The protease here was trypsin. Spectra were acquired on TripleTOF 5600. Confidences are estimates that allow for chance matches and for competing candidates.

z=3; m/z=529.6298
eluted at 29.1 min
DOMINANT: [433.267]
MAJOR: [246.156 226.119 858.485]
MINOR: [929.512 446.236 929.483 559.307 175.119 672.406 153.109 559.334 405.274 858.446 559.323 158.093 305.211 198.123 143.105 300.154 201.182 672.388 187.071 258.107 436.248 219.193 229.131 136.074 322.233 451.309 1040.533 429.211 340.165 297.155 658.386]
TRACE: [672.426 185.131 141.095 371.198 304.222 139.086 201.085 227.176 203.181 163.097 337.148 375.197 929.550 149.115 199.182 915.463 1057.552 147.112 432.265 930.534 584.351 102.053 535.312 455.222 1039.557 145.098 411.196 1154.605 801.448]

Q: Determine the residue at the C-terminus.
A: R (arginine).

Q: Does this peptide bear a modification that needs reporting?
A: Yes, list an iTRAQ 8-plex tag on the N-terminus.

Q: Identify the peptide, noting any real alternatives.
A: (itraq8)-QPQAGELLAEAR
Confidence: 99%

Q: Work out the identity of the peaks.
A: b1 = 433.267, y2 = 246.156, internal PQ = 226.119, y8 = 858.485, y9 = 929.512, y4 = 446.236, y1 = 175.119, y6 = 672.406, a1 = 405.274, y5 = 559.323, y1-NH3 = 158.093, intact tag = 305.211, internal PQ-CO = 198.123, internal GEL = 300.154, internal GE = 187.071, internal AGE = 258.107, y2-NH3 = 229.131, y10-NH3 = 1040.533, y4-NH3 = 429.211, internal PQA = 297.155, b3 = 658.386, internal LL = 227.176, y3 = 375.197, internal LL-CO = 199.182, y10 = 1057.552, y10-H2O = 1039.557, y11 = 1154.605, y7 = 801.448

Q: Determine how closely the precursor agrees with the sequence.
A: Theoretical m/z 529.6316; mass error -3.5 ppm.

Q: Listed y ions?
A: y1, y2, y3, y4, y5, y6, y7, y8, y9, y10 and y11.

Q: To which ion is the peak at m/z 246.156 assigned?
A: You are looking at y2 at m/z 246.156, which corresponds to the last 2 residues (AR), charge 1+.